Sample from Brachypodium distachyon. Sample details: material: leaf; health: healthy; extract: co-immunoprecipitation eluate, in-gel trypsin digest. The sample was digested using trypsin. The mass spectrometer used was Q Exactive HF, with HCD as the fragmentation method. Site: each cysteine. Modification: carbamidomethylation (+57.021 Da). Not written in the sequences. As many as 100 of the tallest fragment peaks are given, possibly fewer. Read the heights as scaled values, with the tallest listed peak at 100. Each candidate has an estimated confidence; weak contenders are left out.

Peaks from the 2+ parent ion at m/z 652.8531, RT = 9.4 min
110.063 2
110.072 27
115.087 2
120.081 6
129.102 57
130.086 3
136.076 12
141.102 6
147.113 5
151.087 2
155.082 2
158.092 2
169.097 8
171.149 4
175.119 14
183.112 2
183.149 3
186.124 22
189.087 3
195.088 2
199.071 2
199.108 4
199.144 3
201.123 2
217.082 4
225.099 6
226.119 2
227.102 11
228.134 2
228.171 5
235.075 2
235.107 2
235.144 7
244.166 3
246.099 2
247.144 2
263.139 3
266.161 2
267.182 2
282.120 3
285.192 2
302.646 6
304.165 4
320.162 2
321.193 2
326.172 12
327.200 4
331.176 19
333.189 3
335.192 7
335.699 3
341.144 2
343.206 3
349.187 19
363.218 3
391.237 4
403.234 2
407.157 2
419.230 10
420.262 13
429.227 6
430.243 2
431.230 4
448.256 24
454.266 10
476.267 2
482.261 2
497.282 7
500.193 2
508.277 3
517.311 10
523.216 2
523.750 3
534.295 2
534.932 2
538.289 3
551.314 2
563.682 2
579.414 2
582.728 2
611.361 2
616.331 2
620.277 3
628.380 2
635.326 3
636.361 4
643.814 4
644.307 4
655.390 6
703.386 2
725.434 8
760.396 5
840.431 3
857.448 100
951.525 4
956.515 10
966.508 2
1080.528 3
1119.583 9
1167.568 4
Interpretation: GKYVPGADVSGVR (99%)
Modifications: none
Chemical formula: C57H93N17O18
Calculated monoisotopic mass: 1303.6884 Da
Error: +2.4 ppm
Bonds covered: 6 of 12
Protein's organism: Brachypodium distachyon
Residues whose order the peaks leave open: G1-K2, G6-D8, V9-V12
Peak labels:
| m/z | ion |
|---|---|
| 175.119 | y_1 |
| 517.311 | y_5 |
| 760.396 | y_8 |
| 857.448 | y_9 |
| 429.227 | y_9(2+) |
| 956.515 | y_10 |
| 1119.583 | y_11 |
| 186.124 | b_2 |
| 349.187 | b_3 |
| 448.256 | b_4 |
| 158.092 | y_1-17 |
| 169.097 | b_2-17 |
| 331.176 | b_3-18 |
| 430.243 | b_4-18 |
| 431.230 | b_4-17 |
| 321.193 | a_3 |
| 420.262 | a_4 |
| 155.082 | PG internal |
| 226.119 | PGA internal |
| 235.144 | YV-28 internal |
| 263.139 | YV internal |
| 341.144 | PGAD internal |
| 391.237 | KYV internal |
| 136.076 | immonium Y |